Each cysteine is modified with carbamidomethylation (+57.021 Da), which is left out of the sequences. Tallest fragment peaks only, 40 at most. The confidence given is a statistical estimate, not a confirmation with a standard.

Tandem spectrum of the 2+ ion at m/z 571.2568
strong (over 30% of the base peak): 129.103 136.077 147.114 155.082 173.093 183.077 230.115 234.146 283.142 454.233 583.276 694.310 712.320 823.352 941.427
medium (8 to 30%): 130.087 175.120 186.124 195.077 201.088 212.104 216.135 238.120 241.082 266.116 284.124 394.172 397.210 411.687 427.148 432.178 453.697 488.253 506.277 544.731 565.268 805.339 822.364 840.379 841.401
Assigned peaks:
147.114 → y1
234.146 → y2
397.210 → y3
454.233 → y4
583.276 → y5
712.320 → y6
840.379 → y7
941.427 → y8
201.088 → b2
129.103 → y1-H2O
130.087 → y1-NH3
216.135 → y2-H2O
565.268 → y5-H2O
694.310 → y6-H2O
822.364 → y7-H2O
823.352 → y7-NH3
411.687 → y7-H2O++
183.077 → b2-H2O
284.124 → b3-H2O
173.093 → a2
212.104 → internal TQ-H2O
230.115 → internal TQ
136.077 → imm. Y
Call: EATQEEGYSK, probability 0.99
PTMs: none
Molecular formula: C47H72N12O21
Backbone bonds with an ion: 8 of 9

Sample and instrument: Origin (species): Arabidopsis thaliana. Soluble protein extracts from 6-day-old seedlings grown on plates with or without the plastid translation inhibitor lincomycin were analysed by DDA proteomics to find chloroplast transit peptide fragments. Wild type and gun1 mutants were compared; the runs here are wild type (Col-0) only. The sample: strain: Col-0; genotype: wild type; material: seedlings (cotyledons); treatment: lincomycin; time: 6 days after sowing; extract: soluble protein fraction. Digestion enzyme: trypsin. Instrument: Q Exactive.